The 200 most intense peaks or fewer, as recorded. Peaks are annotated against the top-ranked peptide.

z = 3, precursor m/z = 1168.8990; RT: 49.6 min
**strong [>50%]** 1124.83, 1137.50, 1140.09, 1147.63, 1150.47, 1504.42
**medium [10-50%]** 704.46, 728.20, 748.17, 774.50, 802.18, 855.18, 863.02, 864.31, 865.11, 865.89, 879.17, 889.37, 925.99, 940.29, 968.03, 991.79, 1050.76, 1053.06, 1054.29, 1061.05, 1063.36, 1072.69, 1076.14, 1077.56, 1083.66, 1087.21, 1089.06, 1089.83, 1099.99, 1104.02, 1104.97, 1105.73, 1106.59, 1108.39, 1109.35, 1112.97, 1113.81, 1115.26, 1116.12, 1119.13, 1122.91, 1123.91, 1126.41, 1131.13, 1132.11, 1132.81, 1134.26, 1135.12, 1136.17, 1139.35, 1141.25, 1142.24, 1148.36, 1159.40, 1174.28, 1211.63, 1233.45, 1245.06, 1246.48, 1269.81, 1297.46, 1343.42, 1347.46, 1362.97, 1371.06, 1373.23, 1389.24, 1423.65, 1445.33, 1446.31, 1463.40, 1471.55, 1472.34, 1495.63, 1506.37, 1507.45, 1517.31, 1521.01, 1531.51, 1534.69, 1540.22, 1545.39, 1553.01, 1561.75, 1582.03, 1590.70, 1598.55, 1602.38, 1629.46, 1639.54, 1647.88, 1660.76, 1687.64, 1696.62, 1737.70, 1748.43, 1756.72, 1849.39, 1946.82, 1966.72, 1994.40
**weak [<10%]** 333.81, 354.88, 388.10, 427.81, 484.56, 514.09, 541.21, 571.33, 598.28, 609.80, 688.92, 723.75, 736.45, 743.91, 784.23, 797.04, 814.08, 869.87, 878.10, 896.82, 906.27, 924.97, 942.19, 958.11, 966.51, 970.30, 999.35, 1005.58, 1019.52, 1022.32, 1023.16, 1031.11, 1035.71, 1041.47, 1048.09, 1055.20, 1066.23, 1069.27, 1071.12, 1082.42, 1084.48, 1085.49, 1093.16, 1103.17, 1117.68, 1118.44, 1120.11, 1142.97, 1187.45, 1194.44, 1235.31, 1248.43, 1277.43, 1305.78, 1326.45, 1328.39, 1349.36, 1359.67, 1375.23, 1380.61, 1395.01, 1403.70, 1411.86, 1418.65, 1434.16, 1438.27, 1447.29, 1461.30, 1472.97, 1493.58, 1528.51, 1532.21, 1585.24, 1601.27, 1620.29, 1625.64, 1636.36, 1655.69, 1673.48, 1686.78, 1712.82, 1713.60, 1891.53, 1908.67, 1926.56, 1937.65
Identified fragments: -
Leading candidate: no reliable match
Measured neutral mass: 3503.675 Da

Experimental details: Proteins were digested with trypsin. Fragmentation | CID. MS2 resolution: low (0.5 m/z tolerance).